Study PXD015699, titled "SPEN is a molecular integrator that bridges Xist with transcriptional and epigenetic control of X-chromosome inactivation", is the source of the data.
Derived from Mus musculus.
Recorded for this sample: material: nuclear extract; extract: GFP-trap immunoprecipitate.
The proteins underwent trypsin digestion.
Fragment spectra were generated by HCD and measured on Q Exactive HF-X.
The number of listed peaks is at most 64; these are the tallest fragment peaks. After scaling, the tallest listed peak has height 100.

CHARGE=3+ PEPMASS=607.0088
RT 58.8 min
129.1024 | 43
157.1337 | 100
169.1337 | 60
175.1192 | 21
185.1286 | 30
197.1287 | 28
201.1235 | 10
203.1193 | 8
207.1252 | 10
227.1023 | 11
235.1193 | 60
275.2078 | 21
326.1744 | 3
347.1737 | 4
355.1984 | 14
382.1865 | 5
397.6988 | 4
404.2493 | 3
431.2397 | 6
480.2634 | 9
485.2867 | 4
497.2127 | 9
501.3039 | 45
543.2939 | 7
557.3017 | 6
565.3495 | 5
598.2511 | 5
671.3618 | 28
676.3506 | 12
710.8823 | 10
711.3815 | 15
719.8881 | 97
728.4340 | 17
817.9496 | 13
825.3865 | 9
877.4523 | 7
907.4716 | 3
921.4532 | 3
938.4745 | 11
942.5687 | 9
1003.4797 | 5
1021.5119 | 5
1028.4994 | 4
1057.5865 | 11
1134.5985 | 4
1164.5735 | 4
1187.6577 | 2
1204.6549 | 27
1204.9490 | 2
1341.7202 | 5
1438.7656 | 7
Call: ALPVPHFDTINLPEKK (0.99)
Mass error: +0.3 ppm
Bond coverage: 10 of 15
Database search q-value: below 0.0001
Observed mass: 1818.005 Da
Stretches of unproven order: A1-L2, P3-V4, T9-I10, N11-L12
Fragment annotation:
  129.1024 y(1)-H2O
  157.1337 a(2)
  169.1337 int PV-CO
  185.1286 b(2)
  197.1287 int PV
  207.1252 int PH-CO
  227.1023 int PE
  235.1193 int PH
  275.2078 y(2)
  355.1984 int PEK
  382.1865 int PHF
  404.2493 y(3)
  431.2397 int PVPH
  497.2127 int PHFD
  501.3039 y(4)
  671.3618 y(11)++
  710.8823 y(12)-H2O++
  711.3815 y(12)-NH3++
  719.8881 y(12)++
  728.4340 y(6)
  817.9496 y(14)++
  877.4523 b(8)
  942.5687 y(8)
  1057.5865 y(9)
  1204.6549 y(10)
  1341.7202 y(11)
  1438.7656 y(12)